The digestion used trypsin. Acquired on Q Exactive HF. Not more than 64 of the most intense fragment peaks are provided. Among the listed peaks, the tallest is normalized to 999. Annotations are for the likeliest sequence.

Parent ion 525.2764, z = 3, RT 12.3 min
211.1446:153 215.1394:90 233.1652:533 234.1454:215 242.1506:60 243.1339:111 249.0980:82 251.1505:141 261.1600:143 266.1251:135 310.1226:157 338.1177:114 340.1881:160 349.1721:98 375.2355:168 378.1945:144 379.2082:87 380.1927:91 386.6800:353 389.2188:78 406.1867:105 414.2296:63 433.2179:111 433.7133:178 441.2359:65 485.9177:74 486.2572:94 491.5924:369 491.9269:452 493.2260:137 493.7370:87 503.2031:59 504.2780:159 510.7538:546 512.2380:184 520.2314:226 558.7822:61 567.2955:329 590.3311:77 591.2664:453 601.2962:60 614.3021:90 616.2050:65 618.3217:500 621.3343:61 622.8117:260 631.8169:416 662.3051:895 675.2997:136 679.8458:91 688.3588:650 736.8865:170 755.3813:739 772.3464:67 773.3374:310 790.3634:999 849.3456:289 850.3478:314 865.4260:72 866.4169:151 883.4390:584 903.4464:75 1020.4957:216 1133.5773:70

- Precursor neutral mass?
  It comes to 1572.807 Da, via (m/z − 1.00728) × 3.

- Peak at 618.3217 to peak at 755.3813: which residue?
  The separation is 137.0596, consistent with histidine (H) at residue mass 137.0589.

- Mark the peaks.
  y3 (375.2355), y4 (504.2780), y5 (618.3217), y6 (755.3813), y6^2 (378.1945), y7 (883.4390), y8 (1020.4957), y8^2 (510.7538), y9 (1133.5773), y9^2 (567.2955), y10^2 (631.8169), y11^2 (688.3588), y12^2 (736.8865), y12^3 (491.5924), b4 (441.2359), y5-NH3 (601.2962), y7-H2O (865.4260), y7-NH3 (866.4169), y7-H2O^2 (433.2179), y7-NH3^2 (433.7133), y9-NH3^2 (558.7822), y10-H2O^2 (622.8117), y11-NH3^2 (679.8458), int. PL (211.1446), int. LE-CO (215.1394), int. LE (243.1339), int. LH (251.1505), int. HQ (266.1251), int. PLE (340.1881), int. LHQ (379.2082), int. ELH (380.1927), int. PLELH (590.3311), y12^3 isotope (491.9269)

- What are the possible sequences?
  TPLELHQHNESLR
Probability correct: 0.99
Probable second peptide in the scan: FLQAANAC[Carbamidomethyl]R (2+, m/z 525.76): b2 (261.1600), b3 (389.2188), y3 (406.1867), y4 (520.2314), y5 (591.2664), y6 (662.3051), y7 (790.3634), y8 (903.4464)